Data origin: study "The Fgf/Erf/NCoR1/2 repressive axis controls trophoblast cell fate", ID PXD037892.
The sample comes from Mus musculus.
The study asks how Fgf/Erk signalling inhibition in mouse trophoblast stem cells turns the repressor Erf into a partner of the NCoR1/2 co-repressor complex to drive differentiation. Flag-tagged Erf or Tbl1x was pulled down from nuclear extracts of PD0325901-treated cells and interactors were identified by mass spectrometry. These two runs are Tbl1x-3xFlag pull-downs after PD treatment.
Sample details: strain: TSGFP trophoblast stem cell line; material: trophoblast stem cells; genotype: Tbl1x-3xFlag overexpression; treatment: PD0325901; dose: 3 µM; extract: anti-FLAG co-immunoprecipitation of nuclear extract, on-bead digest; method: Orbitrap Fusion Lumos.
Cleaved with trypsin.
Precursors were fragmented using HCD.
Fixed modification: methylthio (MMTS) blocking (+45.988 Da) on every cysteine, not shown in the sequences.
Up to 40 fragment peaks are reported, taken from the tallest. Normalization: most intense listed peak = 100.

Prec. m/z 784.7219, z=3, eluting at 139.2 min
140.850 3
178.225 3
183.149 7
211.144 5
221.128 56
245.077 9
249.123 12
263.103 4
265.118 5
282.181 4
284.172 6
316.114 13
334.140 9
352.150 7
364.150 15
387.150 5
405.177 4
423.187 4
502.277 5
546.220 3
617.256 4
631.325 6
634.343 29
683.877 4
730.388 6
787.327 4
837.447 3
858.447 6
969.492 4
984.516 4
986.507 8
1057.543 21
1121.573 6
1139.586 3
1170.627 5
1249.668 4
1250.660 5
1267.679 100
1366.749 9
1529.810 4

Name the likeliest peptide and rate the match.
1. TFDEAASTYVPIAQQVEAFHK [confident]

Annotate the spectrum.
{"183.149": "internal-PI-28", "211.144": "internal-PI", "221.128": "a2", "245.077": "internal-DE", "249.123": "b2", "263.103": "internal-FD", "265.118": "internal-TY", "282.181": "internal-PIA", "284.172": "y2", "316.114": "internal-DEA", "334.140": "internal-STY-18", "352.150": "internal-STY", "364.150": "b3", "387.150": "internal-DEAA", "423.187": "internal-ASTY", "502.277": "y4", "546.220": "b5-18", "617.256": "b6-18", "631.325": "y5", "634.343": "y11^2+", "683.877": "y12^2+", "730.388": "y6", "858.447": "y7", "986.507": "y8", "1057.543": "y9", "1170.627": "y10", "1249.668": "y11-18", "1250.660": "y11-17", "1267.679": "y11", "1366.749": "y12", "1529.810": "y13"}

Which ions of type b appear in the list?
b2 and b3.

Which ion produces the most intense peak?
The peak at m/z 1267.679 is assigned to y11, which represents the last 11 residues (PIAQQVEAFHK), charge 1+.

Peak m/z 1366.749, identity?
Ion: y12. m/z: 1366.749. Corresponds to the last 12 residues (VPIAQQVEAFHK), charge 1+.